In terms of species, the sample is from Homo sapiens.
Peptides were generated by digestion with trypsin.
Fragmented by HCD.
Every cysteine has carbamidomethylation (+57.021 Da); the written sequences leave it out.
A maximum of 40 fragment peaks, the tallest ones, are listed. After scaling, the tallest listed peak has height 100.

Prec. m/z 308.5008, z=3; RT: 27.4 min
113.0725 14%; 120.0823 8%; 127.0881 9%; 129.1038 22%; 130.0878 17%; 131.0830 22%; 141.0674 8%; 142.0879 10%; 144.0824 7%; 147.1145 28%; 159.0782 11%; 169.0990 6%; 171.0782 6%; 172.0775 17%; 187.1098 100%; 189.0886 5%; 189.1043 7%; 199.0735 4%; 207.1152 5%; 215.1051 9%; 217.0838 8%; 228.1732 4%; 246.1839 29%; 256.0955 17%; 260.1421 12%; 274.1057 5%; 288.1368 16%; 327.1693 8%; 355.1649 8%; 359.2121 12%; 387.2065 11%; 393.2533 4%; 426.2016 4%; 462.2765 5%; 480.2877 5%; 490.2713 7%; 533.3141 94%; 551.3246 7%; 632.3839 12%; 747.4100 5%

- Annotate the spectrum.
  y1+ at 147.1145 | y2+ at 246.1839 | y3+ at 393.2533 | y4+ at 480.2877 | y5+ at 551.3246 | b2+ at 159.0782 | b3+ at 274.1057 | y1-H2O+ at 129.1038 | y1-NH3+ at 130.0878 | y2-H2O+ at 228.1732 | y4-H2O+ at 462.2765 | y5-H2O+ at 533.3141 | y6-H2O+ at 632.3839 | y7-H2O+ at 747.4100 | b2-H2O+ at 141.0674 | b3-H2O+ at 256.0955 | b4-H2O+ at 355.1649 | b5-H2O+ at 426.2016 | a2+ at 131.0830 | internal-DV-CO at 187.1098 | internal-TD-CO at 189.0886 | internal-TD-H2O at 199.0735 | internal-DV at 215.1051 | internal-TD at 217.0838 | F immonium at 120.0823

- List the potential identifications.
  {"GTDVASFVK": 0.99}

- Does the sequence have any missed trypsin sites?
  None were missed.

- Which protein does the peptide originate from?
  Dual specificity mitogen-activated protein kinase kinase 6 (MAP2K6, P52564), residues 321 to 329.